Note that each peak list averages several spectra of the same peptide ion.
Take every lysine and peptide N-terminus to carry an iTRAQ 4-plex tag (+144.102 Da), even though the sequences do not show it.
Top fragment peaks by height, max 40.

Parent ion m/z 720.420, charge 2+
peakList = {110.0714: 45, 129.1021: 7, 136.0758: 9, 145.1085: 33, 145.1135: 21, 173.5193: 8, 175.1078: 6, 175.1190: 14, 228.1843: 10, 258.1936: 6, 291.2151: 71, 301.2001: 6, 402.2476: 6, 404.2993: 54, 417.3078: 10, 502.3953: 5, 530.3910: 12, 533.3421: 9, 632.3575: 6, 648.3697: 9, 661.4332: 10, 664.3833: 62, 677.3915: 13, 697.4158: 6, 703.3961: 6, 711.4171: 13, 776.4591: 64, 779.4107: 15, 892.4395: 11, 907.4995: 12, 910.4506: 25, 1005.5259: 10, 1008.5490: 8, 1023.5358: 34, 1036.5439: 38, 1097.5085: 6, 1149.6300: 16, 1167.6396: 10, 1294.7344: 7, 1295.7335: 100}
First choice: KLMDMELK [confident]
Mods: only the fixed ones; Calculated mass: 1438.8253 Da; Cleavages seen: 7 of 7; Source protein: High molecular weight rhoptry protein 2 (RhopH2, C0H571); Protein positions: 278-285; Species: Plasmodium falciparum; Order taken from the database: none
Peak annotations: 291.2151 -> y_1+, 776.4591 -> b_4+, 664.3833 -> y_4+, 404.2993 -> y_2+, 1036.5439 -> b_6+, 1023.5358 -> y_7+, 145.1085 -> whole tag, 910.4506 -> y_6+, 1149.6300 -> b_7+, 779.4107 -> y_5+, 711.4171 -> p-H2O++, 530.3910 -> b_2+, 907.4995 -> b_5+, 892.4395 -> y_6-H2O+, 661.4332 -> b_3+, 417.3078 -> b_1+, 1005.5259 -> y_7-H2O+, 533.3421 -> y_3+, 1008.5490 -> a_6+, 502.3953 -> a_2+

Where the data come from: The sample under study is from Plasmodium falciparum. Method used for fragmentation: HCD.